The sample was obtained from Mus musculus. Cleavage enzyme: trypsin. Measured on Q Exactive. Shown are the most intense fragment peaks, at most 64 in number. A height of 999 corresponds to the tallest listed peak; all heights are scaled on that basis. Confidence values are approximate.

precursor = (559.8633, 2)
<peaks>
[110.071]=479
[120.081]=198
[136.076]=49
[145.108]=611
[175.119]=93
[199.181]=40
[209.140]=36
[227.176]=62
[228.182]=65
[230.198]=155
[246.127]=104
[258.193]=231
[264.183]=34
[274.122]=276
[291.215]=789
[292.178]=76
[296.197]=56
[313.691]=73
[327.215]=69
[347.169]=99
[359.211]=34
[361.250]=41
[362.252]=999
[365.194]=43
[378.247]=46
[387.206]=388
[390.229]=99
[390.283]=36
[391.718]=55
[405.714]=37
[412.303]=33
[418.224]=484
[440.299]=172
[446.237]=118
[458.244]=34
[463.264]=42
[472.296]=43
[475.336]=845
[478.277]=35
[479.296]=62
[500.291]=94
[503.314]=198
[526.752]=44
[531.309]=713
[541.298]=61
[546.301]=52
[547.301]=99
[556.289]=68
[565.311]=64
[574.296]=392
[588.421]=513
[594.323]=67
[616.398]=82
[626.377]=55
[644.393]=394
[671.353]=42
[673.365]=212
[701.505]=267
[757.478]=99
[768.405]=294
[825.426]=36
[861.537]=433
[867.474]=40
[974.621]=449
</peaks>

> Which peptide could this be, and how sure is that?
  [+144.1021]-LC[+57.0215]LIIAK[+144.1021]	very strong

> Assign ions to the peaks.
291.22 y1
362.25 y2
475.34 y3
588.42 y4
701.51 y5
861.54 y6
258.19 b1
418.22 b2
531.31 b3
644.39 b4
757.48 b5
626.38 b4-H2O
230.20 a1
390.23 a2
503.31 a3
616.40 a4
199.18 internal-LI-CO
227.18 internal-LI
246.13 internal-C[+57.0215]L-CO
274.12 internal-C[+57.0215]L
387.21 internal-C[+57.0215]LI
500.29 internal-C[+57.0215]LII
145.11 cleaved tag

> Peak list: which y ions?
y1, y2, y3, y4, y5 and y6.

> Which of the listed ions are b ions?
b1, b2, b3, b4 and b5.

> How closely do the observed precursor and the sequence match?
That is an error of -1.5 ppm, since the calculated m/z is 559.8641.

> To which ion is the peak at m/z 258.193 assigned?
m/z 258.193, ion b1, the first residue (L), charge 1+.